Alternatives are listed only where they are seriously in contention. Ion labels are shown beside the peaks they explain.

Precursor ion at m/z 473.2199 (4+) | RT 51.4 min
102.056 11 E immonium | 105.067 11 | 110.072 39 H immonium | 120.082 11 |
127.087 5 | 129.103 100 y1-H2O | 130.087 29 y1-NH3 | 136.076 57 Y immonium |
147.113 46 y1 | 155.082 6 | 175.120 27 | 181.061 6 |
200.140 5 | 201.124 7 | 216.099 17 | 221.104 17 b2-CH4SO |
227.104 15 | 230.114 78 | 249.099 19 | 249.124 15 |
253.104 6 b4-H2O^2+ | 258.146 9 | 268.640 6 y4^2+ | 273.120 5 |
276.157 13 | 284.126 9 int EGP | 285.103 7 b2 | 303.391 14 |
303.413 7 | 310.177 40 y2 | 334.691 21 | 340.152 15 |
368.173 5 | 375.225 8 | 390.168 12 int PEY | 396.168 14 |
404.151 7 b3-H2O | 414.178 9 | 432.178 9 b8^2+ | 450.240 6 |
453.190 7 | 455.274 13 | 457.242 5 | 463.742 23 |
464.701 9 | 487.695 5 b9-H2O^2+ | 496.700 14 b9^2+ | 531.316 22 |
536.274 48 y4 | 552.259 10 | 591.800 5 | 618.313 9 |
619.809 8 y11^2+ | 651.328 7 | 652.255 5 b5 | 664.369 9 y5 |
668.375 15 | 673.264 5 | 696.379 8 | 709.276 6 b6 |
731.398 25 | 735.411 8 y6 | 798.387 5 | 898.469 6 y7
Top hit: HM[Oxidation]HTEGPGEYAKPEYK
Posterior probability: 98%
Other possibilities: none
PTMs: oxidation on M2 | Formula: C83H120N22O27S | Intensity explained: 49% | Backbone bonds with an ion: 10 of 15 | Taxon: Drosophila melanogaster | Observed mass: 1888.850 Da | Order not fixed by the main ion series: H1-M2, H3-E5, P7-G8, P13-E14

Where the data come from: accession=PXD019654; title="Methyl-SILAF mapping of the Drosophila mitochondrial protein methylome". This one is from Drosophila melanogaster. The digesting enzyme was trypsin. Fragmentation: HCD.